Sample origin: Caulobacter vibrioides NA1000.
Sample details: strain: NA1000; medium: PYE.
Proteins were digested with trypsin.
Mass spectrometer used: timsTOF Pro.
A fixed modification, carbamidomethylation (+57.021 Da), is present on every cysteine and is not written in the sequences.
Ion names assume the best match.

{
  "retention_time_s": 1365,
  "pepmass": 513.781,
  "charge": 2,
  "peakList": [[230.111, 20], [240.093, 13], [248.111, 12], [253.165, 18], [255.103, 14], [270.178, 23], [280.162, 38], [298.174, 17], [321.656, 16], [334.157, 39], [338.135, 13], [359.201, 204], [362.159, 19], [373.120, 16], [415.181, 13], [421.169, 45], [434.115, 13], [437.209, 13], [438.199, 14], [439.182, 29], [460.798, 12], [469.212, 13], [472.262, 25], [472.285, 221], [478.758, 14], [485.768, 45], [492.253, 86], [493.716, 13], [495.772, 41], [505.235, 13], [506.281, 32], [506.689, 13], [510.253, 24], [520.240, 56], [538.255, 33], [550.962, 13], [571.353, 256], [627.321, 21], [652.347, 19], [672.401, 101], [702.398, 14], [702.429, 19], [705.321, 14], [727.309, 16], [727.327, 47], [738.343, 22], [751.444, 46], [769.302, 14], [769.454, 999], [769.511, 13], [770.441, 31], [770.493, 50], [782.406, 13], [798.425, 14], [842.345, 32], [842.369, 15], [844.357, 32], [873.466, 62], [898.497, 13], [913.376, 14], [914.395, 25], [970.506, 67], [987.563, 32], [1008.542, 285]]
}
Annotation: 769.454 = y(7); 571.353 = y(5); 472.285 = y(4); 359.201 = y(3); 672.401 = y(6); 751.444 = y(7)-H2O; 280.162 = int(PTV-H2O); 439.182 = b(4)-NH3; 230.111 = a(2); 298.174 = int(PTV); 438.199 = b(4)-H2O; 898.497 = y(8); 338.135 = b(3)-NH3
Sequence: QEPTVLPSR [confident, 99%]
PTMs: none | Calculated mass: 1025.5506 Da | Intensity explained: 56% | Cleavages seen: 6 of 8 | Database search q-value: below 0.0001 | Source protein: DNA gyrase subunit A (gyrA, A0A0H3C8L4) | Protein's organism: Caulobacter vibrioides | Peptide ends: one end was not made by the enzyme | Order not fixed by the main ion series: P7-R9